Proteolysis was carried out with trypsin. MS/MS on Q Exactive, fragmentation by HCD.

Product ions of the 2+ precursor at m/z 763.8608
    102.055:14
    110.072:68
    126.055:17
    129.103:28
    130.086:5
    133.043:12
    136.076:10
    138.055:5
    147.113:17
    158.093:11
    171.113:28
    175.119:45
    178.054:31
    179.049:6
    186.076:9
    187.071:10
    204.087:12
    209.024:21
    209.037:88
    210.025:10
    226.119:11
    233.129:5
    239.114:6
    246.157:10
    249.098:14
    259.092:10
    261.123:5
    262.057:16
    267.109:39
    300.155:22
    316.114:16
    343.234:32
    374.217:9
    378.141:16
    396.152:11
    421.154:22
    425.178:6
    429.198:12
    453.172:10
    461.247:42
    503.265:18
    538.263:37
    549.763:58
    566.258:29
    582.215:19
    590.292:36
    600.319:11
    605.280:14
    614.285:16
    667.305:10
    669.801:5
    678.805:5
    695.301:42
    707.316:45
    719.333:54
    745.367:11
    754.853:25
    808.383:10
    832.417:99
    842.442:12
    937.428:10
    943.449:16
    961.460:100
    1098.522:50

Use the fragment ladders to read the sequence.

Converting the precursor at m/z 763.8608 (2+) to neutral mass gives 1525.707 Da.

Stepping through the y ions from the C-terminus, beginning from water plus a proton (19.018):
y1 175.119: +156.101 = R
y2 246.157: +71.038 = A
y3 374.217: +128.060 = Q
y4 461.247: +87.030 = S
y5 590.292: +129.045 = E
y6 719.333: +129.041 = E
y7 832.417: +113.084 = L/I
y8 961.460: +129.043 = E
y9 1098.522: +137.062 = H
Spacing between the final y ion and MH+: 428.19 = a gap (residues unknown)

b series (read from the N-terminus; start 1.007, a proton):
b2 171.113: +170.106 = a gap that fits A + V, or G + L/I (order open)
b3 300.155: +129.042 = E
b4 429.198: +129.043 = E
b5 566.258: +137.060 = H
b6 695.301: +129.043 = E
b7 808.383: +113.082 = L/I
b8 937.428: +129.045 = E

Reading, N- to C-terminus: [gap 170.106]EEHELEESQAR (unresolved stretches are given as masses). L stands for leucine or isoleucine, which have the same mass.

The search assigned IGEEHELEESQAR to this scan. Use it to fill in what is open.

The gap of 170.106 is IG, calculated 170.106.
Total: 1525.701 Da calculated, 1525.707 Da from the precursor.

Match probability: 99%
Marked peaks: y8 at 961.460 | y7 at 832.417 | immonium H at 110.072 | y9++ at 549.763 | y6 at 719.333 | y9 at 1098.522 | y12++ at 707.316 | y1 at 175.119 | y4 at 461.247 | b6 at 695.301 | int. EH at 267.109 | a5 at 538.263 | y5 at 590.292 | b5 at 566.258 | b2 at 171.113 | precursor-H2O++ at 754.853 | b3 at 300.155 | y10++ at 614.285 | int. GEE at 316.114 | y8-H2O at 943.449 | int. EEH-H2O at 378.141 | y10-H2O++ at 605.280 | immonium E at 102.055 | int. EH-H2O at 249.098 | b4 at 429.198 | y1-NH3 at 158.093 | int. EEH at 396.152 | a6 at 667.305 | b7 at 808.383 | y2 at 246.157 | int. GE at 187.071 | b8 at 937.428 | int. GEEH at 453.172 | int. EE at 259.092 | y3 at 374.217 | int. EH-CO at 239.114 | y11++ at 678.805 | y11-H2O++ at 669.801